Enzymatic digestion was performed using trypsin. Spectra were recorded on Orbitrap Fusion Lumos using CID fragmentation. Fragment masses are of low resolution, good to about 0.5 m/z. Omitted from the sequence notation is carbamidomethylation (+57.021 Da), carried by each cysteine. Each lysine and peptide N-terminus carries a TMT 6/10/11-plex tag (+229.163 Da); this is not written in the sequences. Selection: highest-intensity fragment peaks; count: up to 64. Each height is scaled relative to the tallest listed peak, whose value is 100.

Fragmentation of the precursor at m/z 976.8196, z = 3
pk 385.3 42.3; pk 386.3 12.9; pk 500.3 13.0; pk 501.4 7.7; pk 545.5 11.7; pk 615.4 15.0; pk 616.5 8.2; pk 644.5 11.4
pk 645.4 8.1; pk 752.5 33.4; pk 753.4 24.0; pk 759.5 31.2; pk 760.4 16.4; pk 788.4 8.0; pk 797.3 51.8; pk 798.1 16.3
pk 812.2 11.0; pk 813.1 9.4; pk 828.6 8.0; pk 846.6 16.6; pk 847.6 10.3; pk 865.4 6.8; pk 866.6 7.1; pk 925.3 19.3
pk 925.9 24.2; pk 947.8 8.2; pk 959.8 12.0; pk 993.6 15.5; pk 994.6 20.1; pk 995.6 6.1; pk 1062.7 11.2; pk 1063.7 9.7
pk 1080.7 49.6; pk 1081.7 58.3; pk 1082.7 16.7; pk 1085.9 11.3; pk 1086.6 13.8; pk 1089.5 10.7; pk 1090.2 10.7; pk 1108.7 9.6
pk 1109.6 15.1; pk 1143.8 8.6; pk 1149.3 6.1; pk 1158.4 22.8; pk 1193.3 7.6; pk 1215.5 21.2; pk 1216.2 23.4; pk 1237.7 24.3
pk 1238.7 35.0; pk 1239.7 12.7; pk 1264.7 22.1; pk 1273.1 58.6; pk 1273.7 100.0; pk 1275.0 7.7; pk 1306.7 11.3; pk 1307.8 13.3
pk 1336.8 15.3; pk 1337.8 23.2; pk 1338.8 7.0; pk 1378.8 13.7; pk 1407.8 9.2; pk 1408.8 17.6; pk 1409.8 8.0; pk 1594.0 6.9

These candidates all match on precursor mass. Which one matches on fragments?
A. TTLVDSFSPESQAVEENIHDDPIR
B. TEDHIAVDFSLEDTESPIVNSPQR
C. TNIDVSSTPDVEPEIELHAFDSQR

Answer A: TTLVDSFSPESQAVEENIHDDPIR. Ion matches (b and y): 21 for A, 4 for B and 1 for C.

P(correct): 0.99
Explained peaks:
385.3: y3
386.3: y3 iso1
500.3: y4
545.5: b3
615.4: y5
644.5: b4
752.5: y6
759.5: b5
760.4: b5 iso1
797.3: b13^2+
812.2: y14^2+
828.6: b6-H2O
846.6: b6 or b14^2+
865.4: y7
925.3: y16^2+
959.8: y17-H2O^2+
993.6: b7
1062.7: b8-H2O
1080.7: b8
1085.9: y19^2+
1089.5: b18^2+
1108.7: y9
1215.5: b20^2+
1237.7: y10
1273.1: b21^2+
1306.7: b10
1336.8: y11
1407.8: y12